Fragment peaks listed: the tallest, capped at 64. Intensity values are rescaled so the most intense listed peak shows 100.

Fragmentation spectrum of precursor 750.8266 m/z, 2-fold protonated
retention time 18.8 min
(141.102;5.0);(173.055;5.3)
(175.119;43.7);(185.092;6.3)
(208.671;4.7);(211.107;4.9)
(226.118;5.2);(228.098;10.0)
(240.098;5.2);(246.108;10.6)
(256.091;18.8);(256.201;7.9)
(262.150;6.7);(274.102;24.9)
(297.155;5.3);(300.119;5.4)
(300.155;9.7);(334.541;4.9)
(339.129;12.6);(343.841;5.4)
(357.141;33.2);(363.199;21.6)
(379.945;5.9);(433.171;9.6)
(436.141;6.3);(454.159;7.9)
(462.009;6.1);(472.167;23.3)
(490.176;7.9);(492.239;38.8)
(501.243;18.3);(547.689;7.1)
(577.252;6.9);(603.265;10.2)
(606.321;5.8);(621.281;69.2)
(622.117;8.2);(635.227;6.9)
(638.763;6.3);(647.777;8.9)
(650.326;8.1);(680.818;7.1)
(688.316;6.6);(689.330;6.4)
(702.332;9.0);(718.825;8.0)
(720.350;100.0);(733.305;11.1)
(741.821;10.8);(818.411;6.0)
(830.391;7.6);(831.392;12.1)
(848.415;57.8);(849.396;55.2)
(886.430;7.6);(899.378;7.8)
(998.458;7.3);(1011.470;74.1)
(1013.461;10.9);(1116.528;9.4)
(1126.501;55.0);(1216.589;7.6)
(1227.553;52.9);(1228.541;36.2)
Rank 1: DGTTDYQVEETSR
Assignment confidence: confident, 99%
Elemental formula: C60H93N17O28
Precursor mass error: +0.7 ppm
Source protein: 17S U2 SnRNP complex component HTATSF1 (HTATSF1, O43719)
Organism: Homo sapiens
Residues the ladder does not order: D1-G2
Fragment ions:
175.119  y1
262.150  y2
363.199  y3
492.239  y4
621.281  y5
720.350  y6
848.415  y7
1011.470  y8
1126.501  y9
1227.553  y10
173.055  b2
274.102  b3
490.176  b5
603.265  y5-H2O
702.332  y6-H2O
830.391  y7-H2O
256.091  b3-H2O
357.141  b4-H2O
472.167  b5-H2O
635.227  b6-H2O
246.108  a3
741.821  precursor-H2O++

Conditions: Species of origin: Homo sapiens. Sample details: run type: fraction series; strain: Jurkat; material: cell lysate; extract: ubiquitinated peptides (COFRADIC enrichment); method: Q Exactive. Ion dissociation was performed by HCD.